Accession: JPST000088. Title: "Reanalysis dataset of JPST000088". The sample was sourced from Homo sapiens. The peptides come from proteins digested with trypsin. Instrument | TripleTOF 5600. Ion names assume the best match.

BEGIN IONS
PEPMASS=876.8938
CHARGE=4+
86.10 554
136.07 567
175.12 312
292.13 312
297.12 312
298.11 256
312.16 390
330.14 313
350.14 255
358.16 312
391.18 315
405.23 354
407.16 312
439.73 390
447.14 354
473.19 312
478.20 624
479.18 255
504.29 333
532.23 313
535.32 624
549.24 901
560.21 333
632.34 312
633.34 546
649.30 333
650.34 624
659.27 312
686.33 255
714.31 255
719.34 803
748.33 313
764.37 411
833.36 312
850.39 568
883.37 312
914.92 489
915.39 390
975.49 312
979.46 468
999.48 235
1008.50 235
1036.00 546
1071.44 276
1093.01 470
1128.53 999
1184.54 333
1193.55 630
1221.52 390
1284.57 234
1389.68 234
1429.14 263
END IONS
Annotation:
y1 175.12
y4 535.32
y5 650.34
y7++ 439.73
y12++ 719.34
y14++ 850.39
y15++ 914.92
y18++ 1093.01
y19++ 1128.53
y24++ 1429.14
b3 350.14
b4 478.20
b5 549.24
y5-H2O 632.34
y8-H2O 975.49
y20-NH3++ 1184.54
int(DYQ) 407.16
int(SEDD) 447.14
int(DDEI) 473.19
imm. L/I 86.10
Best match: ADYQAVDDEIEANLEEFDISEDDIDDGFRR
Confidence: 90%
PTMs: none | Calculated mass: 3503.5125 Da | Precursor error: +9.6 ppm | Bonds covered: 13 of 29 | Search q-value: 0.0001 | Precursor neutral mass: 3503.546 Da | Stretches of unproven order: A1-Y3, D7-E11, N13-E15, F17-D18, I19-D23, I24-D25, G27-R29